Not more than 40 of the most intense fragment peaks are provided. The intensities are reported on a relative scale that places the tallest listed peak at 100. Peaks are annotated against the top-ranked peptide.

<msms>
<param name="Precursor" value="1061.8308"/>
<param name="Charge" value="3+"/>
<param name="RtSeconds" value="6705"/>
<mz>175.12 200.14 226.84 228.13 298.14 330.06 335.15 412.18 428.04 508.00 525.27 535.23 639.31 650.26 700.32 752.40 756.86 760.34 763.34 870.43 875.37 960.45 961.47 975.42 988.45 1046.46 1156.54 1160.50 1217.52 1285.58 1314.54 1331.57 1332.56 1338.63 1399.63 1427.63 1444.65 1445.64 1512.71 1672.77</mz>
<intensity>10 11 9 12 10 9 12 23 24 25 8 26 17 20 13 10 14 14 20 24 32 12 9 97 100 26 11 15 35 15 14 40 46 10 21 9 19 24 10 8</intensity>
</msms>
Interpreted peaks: 175.12 -> y(1); 335.15 -> y(2); 535.23 -> y(4); 650.26 -> y(5); 763.34 -> y(6); 975.42 -> y(8); 1046.46 -> y(9); 1160.50 -> y(10); 1217.52 -> y(11); 1331.57 -> y(12); 1444.65 -> y(13); 760.34 -> b(6); 875.37 -> b(7); 988.45 -> b(8); 1156.54 -> b(10); 1285.58 -> b(11); 1399.63 -> b(12); 700.32 -> b(12)(2+); 1512.71 -> b(13); 756.86 -> b(13)(2+); 870.43 -> b(15)(2+); 1314.54 -> y(12)-NH3; 1427.63 -> y(13)-NH3; 960.45 -> a(8); 200.14 -> int. NI-CO; 228.13 -> int. NI; 298.14 -> int. PAE; 412.18 -> int. PAEN; 525.27 -> int. PAENI; 639.31 -> int. PAENIN
Leading candidate: NFFDHVDIPAENINLLNGNAPDIDAEC(cam)R - near certain, 99%
Modifications: carbamidomethylation on C27 | Chemical formula: C137H207N39O47S | Explained intensity: 80% | Bond coverage: 18 of 27 | From protein: Glucosamine-6-phosphate deaminase (nagB, P0A760) | Position in protein: 92-119

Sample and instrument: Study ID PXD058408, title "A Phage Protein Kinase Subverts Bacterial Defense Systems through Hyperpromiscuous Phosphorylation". Origin (species): Escherichia coli. Experimental condition: material: cells. Digestion of the proteins employed trypsin. The method of fragmentation was HCD.